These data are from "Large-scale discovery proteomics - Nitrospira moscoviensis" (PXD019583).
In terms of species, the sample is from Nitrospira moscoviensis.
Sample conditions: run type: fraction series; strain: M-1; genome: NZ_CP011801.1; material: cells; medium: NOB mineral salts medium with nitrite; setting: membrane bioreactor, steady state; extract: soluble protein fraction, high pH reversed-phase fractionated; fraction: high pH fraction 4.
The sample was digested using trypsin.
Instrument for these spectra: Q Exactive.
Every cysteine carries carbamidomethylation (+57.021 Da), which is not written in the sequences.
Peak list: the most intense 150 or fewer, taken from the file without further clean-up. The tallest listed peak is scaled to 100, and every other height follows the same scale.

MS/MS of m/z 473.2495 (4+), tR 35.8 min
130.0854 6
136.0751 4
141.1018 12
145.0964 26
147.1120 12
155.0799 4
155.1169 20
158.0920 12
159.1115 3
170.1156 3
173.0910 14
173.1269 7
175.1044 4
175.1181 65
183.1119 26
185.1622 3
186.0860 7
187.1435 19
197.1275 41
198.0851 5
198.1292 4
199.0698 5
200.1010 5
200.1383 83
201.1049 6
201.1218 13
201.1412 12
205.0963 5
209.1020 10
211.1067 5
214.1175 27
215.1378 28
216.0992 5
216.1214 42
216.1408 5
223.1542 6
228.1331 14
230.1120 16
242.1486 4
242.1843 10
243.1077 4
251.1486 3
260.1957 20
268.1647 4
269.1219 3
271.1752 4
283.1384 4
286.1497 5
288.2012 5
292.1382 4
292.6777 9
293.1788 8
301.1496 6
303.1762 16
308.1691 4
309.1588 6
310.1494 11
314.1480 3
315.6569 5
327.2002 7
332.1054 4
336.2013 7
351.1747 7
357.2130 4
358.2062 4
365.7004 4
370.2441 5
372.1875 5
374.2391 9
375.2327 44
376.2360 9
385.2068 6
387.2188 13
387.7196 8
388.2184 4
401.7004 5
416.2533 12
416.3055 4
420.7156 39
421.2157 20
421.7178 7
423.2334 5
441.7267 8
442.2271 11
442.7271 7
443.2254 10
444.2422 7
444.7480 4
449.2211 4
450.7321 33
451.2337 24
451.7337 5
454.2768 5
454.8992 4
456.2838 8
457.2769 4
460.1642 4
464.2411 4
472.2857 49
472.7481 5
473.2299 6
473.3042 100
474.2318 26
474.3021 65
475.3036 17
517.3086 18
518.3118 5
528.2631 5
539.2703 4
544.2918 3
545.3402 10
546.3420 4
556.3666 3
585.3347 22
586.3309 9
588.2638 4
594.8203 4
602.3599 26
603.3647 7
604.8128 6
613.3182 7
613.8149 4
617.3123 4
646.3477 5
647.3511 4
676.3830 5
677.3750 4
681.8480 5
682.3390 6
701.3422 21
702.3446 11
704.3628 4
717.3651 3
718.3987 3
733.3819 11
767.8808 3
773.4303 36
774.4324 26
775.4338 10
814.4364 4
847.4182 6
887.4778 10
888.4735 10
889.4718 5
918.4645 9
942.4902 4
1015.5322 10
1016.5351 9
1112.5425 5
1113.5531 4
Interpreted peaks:
m/z 175.1181: y1
m/z 450.7321: y8-H2O 2+
m/z 215.1378: a2
m/z 451.2337: y8-H2O 2+ M+1
m/z 517.3086: y4
m/z 303.1762: y2
m/z 158.0920: y1-NH3
m/z 310.1494: TAH internal
m/z 733.3819: y6
m/z 918.4645: y8
m/z 613.3182: y11 2+
m/z 847.4182: y7
m/z 646.3477: y5
m/z 1112.5425: y10
m/z 451.7337: y8-H2O 2+ M+2
m/z 528.2631: y9 2+
m/z 518.3118: y4 M+1
m/z 286.1497: y2-NH3
m/z 423.2334: ITAH internal
m/z 216.1408: a2 M+1
m/z 681.8480: y12 2+
m/z 613.8149: y11 2+ M+1
m/z 647.3511: y5 M+1
m/z 1113.5531: y10 M+1
m/z 292.1382: TAH-H2O internal
m/z 454.8992: y12 3+
m/z 308.1691: HIG internal
m/z 767.8808: y14 2+
m/z 717.3651: y13 2+
Best candidate: EIITAHIGHANSETLQR, very high, 99%
Calculated monoisotopic mass: 1888.9755 Da
Bonds covered: 13 of 16
Taxon: Nitrospira moscoviensis
Order not fixed by the main ion series: E1-I3, T14-L15
Looks chimeric with: LKQSEDLQVSLR, charge 3, m/z 472.60; its peaks: b2 242.1843, y2 288.2012, b3 370.2441, y3 375.2327, b4 457.2769, y4 474.3021, y5 602.3599, b6 701.3422, b8 942.4902